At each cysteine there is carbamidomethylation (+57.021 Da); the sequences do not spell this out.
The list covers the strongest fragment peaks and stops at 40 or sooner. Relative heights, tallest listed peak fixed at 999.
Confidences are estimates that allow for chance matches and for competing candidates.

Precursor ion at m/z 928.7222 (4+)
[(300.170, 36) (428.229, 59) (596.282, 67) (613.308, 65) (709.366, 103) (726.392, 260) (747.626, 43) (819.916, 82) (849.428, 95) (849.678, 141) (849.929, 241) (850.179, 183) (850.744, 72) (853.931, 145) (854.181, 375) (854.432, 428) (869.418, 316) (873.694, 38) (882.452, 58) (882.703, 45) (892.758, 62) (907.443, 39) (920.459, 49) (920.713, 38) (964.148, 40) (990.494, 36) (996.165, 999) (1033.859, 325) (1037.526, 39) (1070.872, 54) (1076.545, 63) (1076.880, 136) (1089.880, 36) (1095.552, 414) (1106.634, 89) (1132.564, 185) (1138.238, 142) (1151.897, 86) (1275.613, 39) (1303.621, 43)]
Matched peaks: y15^2+ (819.916); y25^2+ (1303.621); y25^3+ (869.418); y29^3+ (996.165); y30^3+ +L (1033.859); y31^3+ +Q (1076.545); y32^3+ +G (1095.552); y33^3+ +Q (1138.238); y33^4+ (853.931); b2 +WL (300.170); b3 +Q (428.229); b5 +GQ (613.308); b6 +L (726.392); b10 (1106.634); b20^2+ (1037.526); b5-NH3 (596.282); b6-NH3 (709.366); y33^4+ isotope (854.181); y33^4+ 2nd isotope (854.432); y31^3+ isotope (1076.880)
Proposed peptides:
1. WLQGQLPLGIGPGGFHGQTEHHVM[Oxidation]GGLTTNVTDIK, 60%

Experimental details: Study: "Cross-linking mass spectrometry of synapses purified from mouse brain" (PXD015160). The sample was sourced from Mus musculus. Cross-linking mass spectrometry of mouse hippocampal synaptosomes cross-linked with DSSO to map synaptic protein complexes. Three biologically independent replicates were analysed, each fractionated by strong cation exchange. Conditions of this sample: material: hippocampal synaptosomes; treatment: DSSO cross-linking. The protease used was trypsin. The measurements used LTQ Orbitrap as the mass spectrometer and CID for fragmentation.